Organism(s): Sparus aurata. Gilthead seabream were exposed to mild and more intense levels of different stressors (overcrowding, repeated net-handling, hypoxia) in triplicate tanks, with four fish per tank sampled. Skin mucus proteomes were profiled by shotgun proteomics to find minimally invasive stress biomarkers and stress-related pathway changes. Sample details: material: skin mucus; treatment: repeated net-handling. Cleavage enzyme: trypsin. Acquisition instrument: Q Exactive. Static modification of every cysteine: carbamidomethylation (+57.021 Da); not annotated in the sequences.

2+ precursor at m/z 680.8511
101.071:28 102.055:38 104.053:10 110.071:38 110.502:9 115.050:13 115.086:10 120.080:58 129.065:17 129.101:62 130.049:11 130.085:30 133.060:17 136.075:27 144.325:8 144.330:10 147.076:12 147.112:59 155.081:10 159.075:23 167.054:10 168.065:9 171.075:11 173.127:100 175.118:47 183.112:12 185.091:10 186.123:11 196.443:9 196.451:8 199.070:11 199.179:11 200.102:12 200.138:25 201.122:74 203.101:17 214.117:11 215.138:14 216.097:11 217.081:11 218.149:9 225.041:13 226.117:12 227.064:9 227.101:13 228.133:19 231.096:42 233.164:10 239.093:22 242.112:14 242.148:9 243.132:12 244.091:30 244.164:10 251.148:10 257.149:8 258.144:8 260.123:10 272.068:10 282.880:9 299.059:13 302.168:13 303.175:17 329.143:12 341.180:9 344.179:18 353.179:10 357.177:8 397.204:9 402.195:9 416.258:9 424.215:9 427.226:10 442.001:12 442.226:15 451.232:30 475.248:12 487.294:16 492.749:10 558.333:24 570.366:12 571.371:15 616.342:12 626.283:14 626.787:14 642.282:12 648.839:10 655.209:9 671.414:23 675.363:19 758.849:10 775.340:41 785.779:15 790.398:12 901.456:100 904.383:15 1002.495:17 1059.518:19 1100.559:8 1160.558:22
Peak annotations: 147.112 y1 | 218.149 y2 | 475.248 y4 | 675.363 y6 | 901.456 y8 | 451.232 y8++ | 1002.495 y9 | 1059.518 y10 | 201.122 b2 | 302.168 b3 | 129.101 y1-H2O | 130.085 y1-NH3 | 200.138 y2-H2O | 492.749 y9-H2O++ | 183.112 b2-H2O | 341.180 b4-H2O | 442.226 b5-H2O | 173.127 a2 | 242.112 int(TGT-H2O) | 260.123 int(TGT) | 329.143 int(EQA) | 357.177 int(TGTP) | 101.071 immonium Q | 102.055 immonium E
Putative peptide: SLTGTPESIEQAK
Estimated confidence: confident, 99%
Modifications: none; Formula: C57H97N15O23; Monoisotopic mass: 1359.6882 Da; Explained intensity: 39%; Bond coverage: 8 of 12; Organism: Sparus aurata; Measured neutral mass: 1359.688 Da; Specificity: one end was not made by the enzyme; Stretches of unproven order: S1-L2, P6-E7, S8-I9, E10-Q11